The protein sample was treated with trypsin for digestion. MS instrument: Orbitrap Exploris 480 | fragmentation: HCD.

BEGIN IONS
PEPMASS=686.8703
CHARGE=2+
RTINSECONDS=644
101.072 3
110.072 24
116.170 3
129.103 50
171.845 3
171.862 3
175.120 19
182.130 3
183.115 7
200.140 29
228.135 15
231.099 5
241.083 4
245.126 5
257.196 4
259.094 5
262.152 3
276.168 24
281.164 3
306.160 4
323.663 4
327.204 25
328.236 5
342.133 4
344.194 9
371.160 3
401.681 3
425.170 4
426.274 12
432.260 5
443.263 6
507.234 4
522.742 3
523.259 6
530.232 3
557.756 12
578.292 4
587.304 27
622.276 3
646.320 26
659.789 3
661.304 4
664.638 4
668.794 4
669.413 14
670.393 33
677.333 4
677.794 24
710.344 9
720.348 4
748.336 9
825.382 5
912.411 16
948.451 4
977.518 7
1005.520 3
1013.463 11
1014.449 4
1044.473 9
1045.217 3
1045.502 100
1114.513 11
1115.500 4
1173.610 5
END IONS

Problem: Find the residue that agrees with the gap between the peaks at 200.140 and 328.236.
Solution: Gap of 128.096 observed, consistent with residue mass 128.095 for lysine (K).

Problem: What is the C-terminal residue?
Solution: Arginine [R].

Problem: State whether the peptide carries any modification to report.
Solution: Negative.

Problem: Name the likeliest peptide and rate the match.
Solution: AKKPSLSPEEMR
Confidence: 0.99
Lower-ranked matches: none found

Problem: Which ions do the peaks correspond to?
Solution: 1045.50 y9 | 200.14 b2 | 587.30 y10^2 | 175.12 y1 | 426.27 int(KPSL) | 748.34 y6 | 183.12 b2-17 | 523.26 y9^2 | 328.24 b3 | 1173.61 y10 | 948.45 y8 | 661.30 y5 | 578.29 y10-18^2 | 306.16 y2 | 182.13 b2-18

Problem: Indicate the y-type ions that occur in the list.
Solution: y1, y2, y5, y6, y8, y9 and y10.

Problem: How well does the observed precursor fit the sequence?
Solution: Theoretical m/z 686.8663; mass error +5.8 ppm.

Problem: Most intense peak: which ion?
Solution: m/z 1045.502 is identified as y9, representing the last 9 residues (PSLSPEEMR), charge 1+.